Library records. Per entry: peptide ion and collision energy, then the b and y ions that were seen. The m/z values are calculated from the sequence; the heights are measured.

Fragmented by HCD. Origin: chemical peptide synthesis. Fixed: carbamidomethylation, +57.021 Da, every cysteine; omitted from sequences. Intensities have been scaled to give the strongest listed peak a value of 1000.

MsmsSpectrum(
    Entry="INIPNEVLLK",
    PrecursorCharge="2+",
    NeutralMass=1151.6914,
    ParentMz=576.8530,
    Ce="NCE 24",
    ions=[(147.113, 26, "y1"), (228.134, 999, "b2"), (260.197, 20, "y2"), (341.218, 237, "b3"), (373.281, 21, "y3"), (406.747, 74, "y7++"), (438.271, 2, "b4"), (463.289, 111, "y8++"), (472.349, 13, "y4"), (520.311, 5, "y9++"), (601.392, 5, "y5"), (681.357, 2, "b6"), (715.435, 37, "y6"), (780.425, 6, "b7"), (812.488, 1000, "y7"), (893.509, 7, "b8"), (925.572, 156, "y8"), (1006.593, 5, "b9"), (1039.615, 54, "y9")]
)

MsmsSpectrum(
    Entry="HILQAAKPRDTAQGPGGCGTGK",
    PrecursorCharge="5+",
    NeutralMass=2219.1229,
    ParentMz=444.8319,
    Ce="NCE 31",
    ions=[(147.113, 222, "y1"), (204.134, 506, "y2"), (246.650, 116, "b4++"), (251.150, 394, "b2"), (261.621, 187, "y5++"), (282.169, 90, "b5++"), (305.182, 209, "y3"), (362.203, 841, "y4"), (364.234, 130, "b3"), (367.169, 281, "y8++"), (434.914, 243, "b12+++"), (477.600, 376, "b13+++"), (492.293, 118, "b4"), (496.607, 854, "b14+++"), (522.234, 405, "y5"), (563.330, 254, "b5"), (579.255, 412, "y6"), (634.367, 294, "b6"), (636.277, 1000, "y7"), (651.867, 378, "b12++"), (715.897, 160, "b13++"), (744.408, 442, "b14++")]
)

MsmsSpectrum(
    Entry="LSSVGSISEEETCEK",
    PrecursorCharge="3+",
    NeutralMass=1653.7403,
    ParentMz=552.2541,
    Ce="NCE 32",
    ions=[(147.113, 243, "y1"), (201.123, 429, "b2"), (276.155, 125, "y2"), (436.186, 407, "y3"), (506.200, 72, "y8++"), (537.234, 680, "y4"), (666.276, 663, "y5"), (795.319, 1000, "y6"), (924.362, 332, "y7"), (1011.394, 638, "y8")]
)

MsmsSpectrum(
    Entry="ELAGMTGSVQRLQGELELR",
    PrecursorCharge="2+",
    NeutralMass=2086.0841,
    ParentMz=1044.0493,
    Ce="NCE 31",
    ions=[(175.119, 508, "y1"), (243.134, 160, "b2"), (288.203, 1000, "y2"), (314.171, 29, "b3"), (371.193, 38, "b4"), (417.246, 59, "y3"), (502.233, 41, "b5"), (530.330, 341, "y4"), (603.281, 22, "b6"), (670.886, 34, "y11++"), (714.402, 31, "y12++"), (716.394, 161, "y6"), (742.913, 35, "y13++"), (793.436, 31, "y14++"), (844.452, 139, "y7"), (922.986, 83, "y17++"), (957.536, 209, "y8"), (979.528, 342, "y18++"), (1130.562, 90, "b11"), (1371.705, 31, "b13"), (1557.769, 120, "b15"), (1799.896, 188, "b17"), (1912.980, 29, "b18")]
)

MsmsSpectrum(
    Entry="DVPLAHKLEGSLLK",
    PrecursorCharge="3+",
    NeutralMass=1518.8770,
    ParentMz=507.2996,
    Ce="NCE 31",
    ions=[(147.113, 71, "y1"), (215.103, 108, "b2"), (260.197, 36, "y2"), (312.155, 8, "b3"), (373.281, 7, "y3"), (380.234, 5, "y7++"), (444.282, 19, "y8++"), (460.313, 6, "y4"), (512.811, 90, "y9++"), (517.334, 45, "y5"), (548.330, 251, "y10++"), (604.872, 171, "y11++"), (646.377, 63, "y6"), (653.398, 1000, "y12++"), (759.461, 83, "y7"), (887.556, 69, "y8"), (1024.615, 32, "y9"), (1095.652, 28, "y10"), (1208.736, 3, "y11")]
)